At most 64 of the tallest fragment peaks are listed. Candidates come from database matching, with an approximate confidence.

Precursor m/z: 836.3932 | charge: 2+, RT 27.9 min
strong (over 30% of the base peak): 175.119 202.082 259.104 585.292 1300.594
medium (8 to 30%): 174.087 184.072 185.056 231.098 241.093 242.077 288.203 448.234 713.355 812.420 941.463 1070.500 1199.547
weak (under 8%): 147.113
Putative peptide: NSGLTEEEVQHC(+57.02)IR 99%
Calculated monoisotopic mass: 1670.7682 Da
Matched intensity: 99%
Backbone bonds with an ion: 12 of 13
Source protein: Complement component C6 (C6, A0A5F5PZ48)
Neutral mass: 1670.772 Da
Stretches of unproven order: N1-S2
Fragment matches:
  174.087 a2+
  175.119 y1+
  184.072 b2-H2O+
  185.056 b2-NH3+
  202.082 b2+
  231.098 int TE
  241.093 b3-H2O+
  242.077 b3-NH3+
  259.104 b3+
  288.203 y2+
  448.234 y3+
  585.292 y4+
  713.355 y5+
  812.420 y6+
  941.463 y7+
  1070.500 y8+
  1199.547 y9+
  1300.594 y10+

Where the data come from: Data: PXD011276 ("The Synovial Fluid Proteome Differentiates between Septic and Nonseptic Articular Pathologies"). Sample species: Equus caballus. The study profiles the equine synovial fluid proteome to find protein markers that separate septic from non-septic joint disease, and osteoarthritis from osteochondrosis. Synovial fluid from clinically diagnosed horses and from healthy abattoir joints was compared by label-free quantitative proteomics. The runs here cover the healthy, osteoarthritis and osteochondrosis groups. Peptides were produced with trypsin as the protease. The mass spectrometer used for acquisition was Q Exactive.